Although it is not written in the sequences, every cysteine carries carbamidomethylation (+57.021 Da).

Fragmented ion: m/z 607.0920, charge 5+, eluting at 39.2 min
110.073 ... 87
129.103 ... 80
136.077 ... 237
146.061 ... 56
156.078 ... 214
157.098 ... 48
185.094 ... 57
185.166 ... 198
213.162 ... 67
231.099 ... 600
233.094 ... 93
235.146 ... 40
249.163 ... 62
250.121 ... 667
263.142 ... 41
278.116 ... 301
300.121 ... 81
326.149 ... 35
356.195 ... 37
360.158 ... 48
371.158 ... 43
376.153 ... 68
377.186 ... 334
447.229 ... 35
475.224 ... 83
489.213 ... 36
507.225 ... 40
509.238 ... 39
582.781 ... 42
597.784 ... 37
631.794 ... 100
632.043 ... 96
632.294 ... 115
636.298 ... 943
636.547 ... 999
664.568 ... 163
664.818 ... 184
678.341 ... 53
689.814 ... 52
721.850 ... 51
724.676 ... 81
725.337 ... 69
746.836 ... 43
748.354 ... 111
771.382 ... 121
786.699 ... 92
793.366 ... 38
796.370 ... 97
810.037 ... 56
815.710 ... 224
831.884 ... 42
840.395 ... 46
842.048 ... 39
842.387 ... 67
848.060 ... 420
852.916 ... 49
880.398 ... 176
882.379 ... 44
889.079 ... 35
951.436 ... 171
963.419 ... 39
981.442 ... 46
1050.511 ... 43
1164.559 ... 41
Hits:
1. NYVLPSDAGGSYKEEEKNVASDANHSLH, 99%
Formula: C129H195N37O48 | Theoretical neutral mass: 3030.3955 Da | Error: +9.3 ppm | Share of listed intensity explained: 47% | Backbone bonds with an ion: 16 of 27 | Order not fixed by the main ion series: N1-Y2, G9-K13, E14-K17, A23-H25, S26-L27
Assigned peaks:
- 250.121: a2
- 848.060: y24³⁺
- 377.186: b3
- 278.116: b2
- 136.077: imm Y
- 815.710: y23³⁺
- 156.078: y1
- 185.166: internal VL-CO
- 880.398: y8
- 951.436: y9
- 748.354: y21³⁺
- 786.699: y22³⁺
- 110.073: imm H
- 300.121: internal PSD
- 724.676: y20³⁺
- 213.162: internal VL
- 185.094: internal PS
- 678.341: y6
- 157.098: internal PS-CO
- 360.158: b3-NH3
- 840.395: y15²⁺
- 371.158: internal PSDA
- 1050.511: y10
- 831.884: y15-NH3²⁺
- 582.781: y11²⁺
- 263.142: internal YV
- 1164.559: y11
- 235.146: internal YV-CO
- 793.366: y7
- 356.195: y3

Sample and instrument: The sample under study is from Homo sapiens. Frag. method: HCD.